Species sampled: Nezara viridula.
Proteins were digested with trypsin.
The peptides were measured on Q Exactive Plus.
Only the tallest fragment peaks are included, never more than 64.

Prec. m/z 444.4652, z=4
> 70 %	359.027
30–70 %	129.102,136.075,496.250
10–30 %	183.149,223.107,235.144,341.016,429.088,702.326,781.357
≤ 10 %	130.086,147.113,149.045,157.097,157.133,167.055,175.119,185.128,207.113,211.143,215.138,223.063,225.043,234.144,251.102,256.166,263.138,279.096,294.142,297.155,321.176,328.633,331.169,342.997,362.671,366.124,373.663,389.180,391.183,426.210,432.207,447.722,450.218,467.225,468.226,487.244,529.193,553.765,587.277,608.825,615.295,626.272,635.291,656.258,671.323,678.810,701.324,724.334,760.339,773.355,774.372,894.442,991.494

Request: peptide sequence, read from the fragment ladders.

The precursor's neutral mass is 1773.832 Da, given m/z 444.4652 and charge 4+.

Reading from the C-terminal end, the y series starts at water plus a proton (19.018):
y1 147.113: +128.095 = K
y2 234.144: +87.031 = S
y3 321.176: +87.032 = S
y4 450.218: +129.042 = E
y5 587.277: +137.059 = H
y6 724.334: +137.057 = H
y7 781.357: +57.023 = G
y8 894.442: +113.085 = L/I
y9 991.494: +97.052 = P
From the end of the y ladder to the whole peptide (MH+): 783.34 = a gap that this step does not resolve

Reading the b ions from the N-terminus, with a proton (1.007) as the start:
b ion 157.097: +156.090 = a gap that may be R, or G + V (this step gives no order)
b ion 256.166: +99.069 = V

The complement of y 991.494 lies 528.19 from b 256.166: a gap that this step does not resolve

These singly charged ions give only part of the sequence: <gap 156.090>V<gap 528.19>PLGHHESSK. L stands for leucine or isoleucine, which have the same mass.

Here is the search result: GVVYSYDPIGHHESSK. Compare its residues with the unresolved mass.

Gap 156.090 -> GV (156.090)
Gap 528.19 -> YSYD (528.186)
Its calculated mass is 1773.832 Da, and the precursor gives 1773.832.

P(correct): 99%
Identified fragments: 136.075 is immonium Y; 129.102 is a2+; 496.250 is y9++; 223.107 is int YS-CO; 781.357 is y7+; 235.144 is int VY-CO; 183.149 is int PI-CO; 331.169 is y9+++; 678.810 is y12++; 157.097 is b2+; 587.277 is y5+; 251.102 is int YS; 991.494 is y9+; 391.183 is y7++; 553.765 is y10++; 447.722 is y8++; 256.166 is b3+; 147.113 is y1+; 263.138 is int VY; 321.176 is y3+; 211.143 is int PI; 487.244 is y9-H2O++; 130.086 is y1-NH3+; 529.193 is int YSYD; 894.442 is y8+; 724.334 is y6+; 450.218 is y4+; 362.671 is y6++; 294.142 is y5++; 635.291 is y11++; 279.096 is int YD; 234.144 is y2+; 671.323 is int PIGHHE; 760.339 is y13++; 432.207 is y4-H2O+